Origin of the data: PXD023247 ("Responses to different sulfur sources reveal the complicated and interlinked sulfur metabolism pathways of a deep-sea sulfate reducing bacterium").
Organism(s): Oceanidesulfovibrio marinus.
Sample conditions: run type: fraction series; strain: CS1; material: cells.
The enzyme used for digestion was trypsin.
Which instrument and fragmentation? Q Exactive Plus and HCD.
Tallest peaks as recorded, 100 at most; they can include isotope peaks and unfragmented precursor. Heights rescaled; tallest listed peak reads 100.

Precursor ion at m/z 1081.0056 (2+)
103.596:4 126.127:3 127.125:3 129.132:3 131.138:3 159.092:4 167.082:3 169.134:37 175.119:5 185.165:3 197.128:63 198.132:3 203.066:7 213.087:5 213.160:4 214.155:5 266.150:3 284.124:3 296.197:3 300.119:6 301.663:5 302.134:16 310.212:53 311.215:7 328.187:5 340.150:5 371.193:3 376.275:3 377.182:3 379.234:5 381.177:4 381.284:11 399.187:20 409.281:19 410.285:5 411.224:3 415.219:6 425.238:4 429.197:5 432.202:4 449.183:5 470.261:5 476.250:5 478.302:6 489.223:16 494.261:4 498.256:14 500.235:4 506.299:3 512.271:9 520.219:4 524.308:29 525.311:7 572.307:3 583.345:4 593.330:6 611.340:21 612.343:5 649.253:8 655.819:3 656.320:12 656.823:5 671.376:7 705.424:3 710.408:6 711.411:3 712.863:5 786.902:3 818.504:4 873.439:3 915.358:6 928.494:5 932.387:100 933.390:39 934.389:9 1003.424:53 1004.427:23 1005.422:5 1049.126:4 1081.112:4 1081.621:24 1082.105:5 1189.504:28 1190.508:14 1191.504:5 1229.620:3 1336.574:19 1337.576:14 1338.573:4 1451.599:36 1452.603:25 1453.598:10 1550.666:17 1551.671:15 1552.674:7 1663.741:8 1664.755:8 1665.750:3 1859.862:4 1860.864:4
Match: SDVPVLVDFWAPWC[+57.0215]GPC[+57.0215]R, probability 99%
Modified residues: carbamidomethylation on C14 and carbamidomethylation on C17 | Elemental formula: C99H141N25O26S2 | Calculated mass: 2159.9921 Da | Backbone bonds with an ion: 14 of 17 | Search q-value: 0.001 | From protein: Thioredoxin (trxA, A0A6P1ZII2) | Protein positions: 17-34 | Species: Oceanidesulfovibrio marinus | Stretches of unproven order: S1-D2, P12-W13, P16-C17
Fragment assignments:
* 126.13 = reporter ion
* 127.13 = reporter ion
* 129.13 = reporter ion
* 131.14 = reporter ion
* 159.09 = Imm-W
* 169.13 = int. VP-CO
* 175.12 = y1
* 185.17 = int. VL-CO
* 197.13 = int. VP
* 198.13 = int. VP 13C
* 203.07 = b2
* 213.16 = int. VL
* 284.12 = b3-H2O
* 296.20 = int. VPV
* 302.13 = b3
* 310.21 = int. PVL
* 311.22 = int. PVL 13C
* 328.19 = int. LVD
* 371.19 = a4
* 381.18 = b4-H2O
* 399.19 = b4
* 409.28 = int. VPVL
* 410.29 = int. VPVL 13C
* 411.22 = int. DVPV
* 432.20 = y3
* 449.18 = int. DFW
* 470.26 = a5
* 489.22 = y4
* 498.26 = b5
* 520.22 = int. DFWA
* 524.31 = int. PVLVD
* 525.31 = int. PVLVD 13C
* 583.35 = a6
* 593.33 = b6-H2O
* 611.34 = b6
* 612.34 = b6 13C
* 649.25 = y5
* 671.38 = int. PVLVDF
* 710.41 = b7
* 711.41 = b7 13C
* 915.36 = y7-NH3
* 932.39 = y7
* 933.39 = y7 13C
* 934.39 = y7 13C2
* 1003.42 = y8
* 1004.43 = y8 13C
* 1005.42 = y8 13C2
* 1189.50 = y9
* 1190.51 = y9 13C
* 1191.50 = y9 13C2
* 1229.62 = b11
* 1336.57 = y10
* 1337.58 = y10 13C
* 1338.57 = y10 13C2
* 1451.60 = y11
* 1452.60 = y11 13C
* 1453.60 = y11 13C2
* 1550.67 = y12
* 1551.67 = y12 13C
* 1552.67 = y12 13C2
* 1663.74 = y13
* 1664.76 = y13 13C
* 1665.75 = y13 13C2
* 1859.86 = y15
* 1860.86 = y15 13C